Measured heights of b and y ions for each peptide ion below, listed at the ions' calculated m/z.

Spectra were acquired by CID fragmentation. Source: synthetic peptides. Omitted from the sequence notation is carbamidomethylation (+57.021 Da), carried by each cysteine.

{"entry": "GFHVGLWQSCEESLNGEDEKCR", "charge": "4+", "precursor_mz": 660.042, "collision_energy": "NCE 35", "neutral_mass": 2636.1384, "peak_mz": [651.290, 856.846, 813.330, 733.315, 604.272, 571.567, 463.245, 611.330, 542.556, 560.756, 614.253, 925.468, 399.208, 920.875, 797.409, 504.214, 498.246, 506.754, 586.769, 676.279, 668.794, 707.314, 715.812, 489.212, 592.287, 441.224, 447.193, 759.328, 893.378, 342.156, 766.004, 811.690, 815.870, 836.357, 335.150, 1007.421, 1012.500, 298.464, 374.173, 446.198, 768.339, 860.713, 872.891, 901.402, 1172.531, 354.161, 713.974, 821.683, 1023.437], "y": [999, 979, 539, 450, 400, 310, 280, 190, 170, 160, 160, 150, 140, 140, 130, 120, 100, 100, 90, 90, 80, 80, 70, 60, 60, 50, 50, 50, 50, 40, 40, 40, 40, 40, 30, 30, 30, 20, 20, 20, 20, 20, 20, 20, 20, 10, 10, 10, 10], "label": ["b11++", "y14++", "y13++", "y12++", "y10++", "y14+++", "y3+", "b6+", "y13+++", "y9++", "y15+++", "b8+", "b7++", "y15++", "b7+", "y8++", "b5+", "b9++", "b10++", "y16+++", "y11++", "y5+", "b12++", "y12+++", "y4+", "b4+", "y7++", "b13++", "y7+", "b3+", "y19+++", "y20+++", "b14++", "y6+", "y2+", "y8+", "b9+", "y7+++", "y9+++", "y11+++", "b20+++", "y21+++", "b15++", "b16++", "b10+", "y5++", "y17+++", "b21+++", "b18++"]}

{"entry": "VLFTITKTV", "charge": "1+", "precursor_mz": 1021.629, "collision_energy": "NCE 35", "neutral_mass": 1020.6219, "peak_mz": [904.550, 803.503, 675.408, 574.360, 461.276, 448.277, 809.477, 662.408, 347.229, 561.361, 922.561, 360.228], "y": [999, 220, 170, 150, 90, 70, 70, 50, 30, 30, 30, 20], "label": ["b8+", "b7+", "b6+", "b5+", "b4+", "y4+", "y7+", "y6+", "y3+", "y5+", "y8+", "b3+"]}

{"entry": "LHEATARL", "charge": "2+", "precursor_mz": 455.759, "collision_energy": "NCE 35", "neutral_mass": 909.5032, "peak_mz": [660.367, 399.217, 251.150, 226.119, 531.325, 380.193, 390.212, 359.240, 797.426, 460.288, 552.278], "y": [999, 719, 669, 270, 250, 210, 190, 40, 40, 20, 10], "label": ["y6+", "y7++", "b2+", "b4++", "y5+", "b3+", "b7++", "y3+", "y7+", "y4+", "b5+"]}